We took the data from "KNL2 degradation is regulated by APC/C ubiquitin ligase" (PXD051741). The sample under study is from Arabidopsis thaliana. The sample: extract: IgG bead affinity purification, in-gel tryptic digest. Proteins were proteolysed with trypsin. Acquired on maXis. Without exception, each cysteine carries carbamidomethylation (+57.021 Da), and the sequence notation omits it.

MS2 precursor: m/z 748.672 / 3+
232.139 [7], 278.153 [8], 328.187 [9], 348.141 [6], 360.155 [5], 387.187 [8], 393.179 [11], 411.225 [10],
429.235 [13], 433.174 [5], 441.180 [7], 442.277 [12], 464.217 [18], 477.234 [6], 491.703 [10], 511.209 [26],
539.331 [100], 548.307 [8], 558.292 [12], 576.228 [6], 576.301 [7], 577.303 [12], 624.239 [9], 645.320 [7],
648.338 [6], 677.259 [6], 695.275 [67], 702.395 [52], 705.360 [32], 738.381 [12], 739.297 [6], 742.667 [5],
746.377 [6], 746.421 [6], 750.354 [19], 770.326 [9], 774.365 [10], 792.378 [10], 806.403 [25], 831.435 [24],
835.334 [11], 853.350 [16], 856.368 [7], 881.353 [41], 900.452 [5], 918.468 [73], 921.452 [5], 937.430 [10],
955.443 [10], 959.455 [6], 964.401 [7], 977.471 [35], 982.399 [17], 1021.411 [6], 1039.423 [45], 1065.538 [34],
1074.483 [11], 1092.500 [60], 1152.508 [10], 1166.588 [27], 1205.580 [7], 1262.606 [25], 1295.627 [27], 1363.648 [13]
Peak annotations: [(278.153, "y2"), (348.141, "b7²⁺"), (387.187, "internal-TGID"), (393.179, "y3"), (441.180, "b8²⁺"), (464.217, "y4"), (491.703, "b9²⁺"), (511.209, "b10-H2O²⁺"), (577.303, "y5"), (624.239, "b6"), (648.338, "y6"), (677.259, "b7-H2O"), (695.275, "b7"), (705.360, "y7"), (742.667, "precursor-H2O³⁺"), (770.326, "b15²⁺"), (806.403, "y8"), (881.353, "b8"), (959.455, "y10-H2O"), (977.471, "y10"), (982.399, "b9"), (1021.411, "b10-H2O"), (1039.423, "b10"), (1074.483, "y11-H2O"), (1092.500, "y11"), (1152.508, "b11"), (1205.580, "y12"), (1262.606, "y13"), (1363.648, "y14")]
Candidates:
1. HAN(deam)GENAWTGIDGNTGAIADMK, probability 0.80
2. HANGEN(deam)AWTGIDGNTGAIADMK, probability 0.15